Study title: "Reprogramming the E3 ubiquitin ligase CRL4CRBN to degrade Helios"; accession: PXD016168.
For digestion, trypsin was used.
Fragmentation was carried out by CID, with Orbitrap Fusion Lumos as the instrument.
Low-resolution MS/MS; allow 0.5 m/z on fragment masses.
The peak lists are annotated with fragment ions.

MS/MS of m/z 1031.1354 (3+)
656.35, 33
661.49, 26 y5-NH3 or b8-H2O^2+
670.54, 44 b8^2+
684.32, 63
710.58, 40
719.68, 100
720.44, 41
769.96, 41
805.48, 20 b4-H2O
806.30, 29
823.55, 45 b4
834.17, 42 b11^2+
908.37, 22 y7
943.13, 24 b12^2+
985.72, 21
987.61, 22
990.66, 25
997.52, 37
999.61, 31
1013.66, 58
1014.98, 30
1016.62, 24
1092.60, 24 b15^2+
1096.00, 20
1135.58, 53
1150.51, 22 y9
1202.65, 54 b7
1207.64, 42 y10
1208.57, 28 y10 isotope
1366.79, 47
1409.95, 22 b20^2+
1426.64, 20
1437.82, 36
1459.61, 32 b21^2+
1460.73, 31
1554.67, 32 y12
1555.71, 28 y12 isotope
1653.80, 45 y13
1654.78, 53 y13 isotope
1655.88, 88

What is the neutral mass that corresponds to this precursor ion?
Computed: 3090.384 Da. Method: (m/z − 1.00728) × 3.

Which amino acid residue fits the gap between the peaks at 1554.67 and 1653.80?
With a residue mass of 99.07, valine (V) matches the gap of 99.13.

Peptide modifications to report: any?
Yes, the peptide is modified: a TMT 6/10/11-plex tag on the N-terminus and dioxidation on W12.

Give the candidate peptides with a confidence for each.
[TMT6plex]-EYWDYESHVVEW[Dioxidation]GNQDDYQLVR
Confidence: 90%
Next best: nothing close

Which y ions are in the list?
y7, y9, y10, y12 and y13.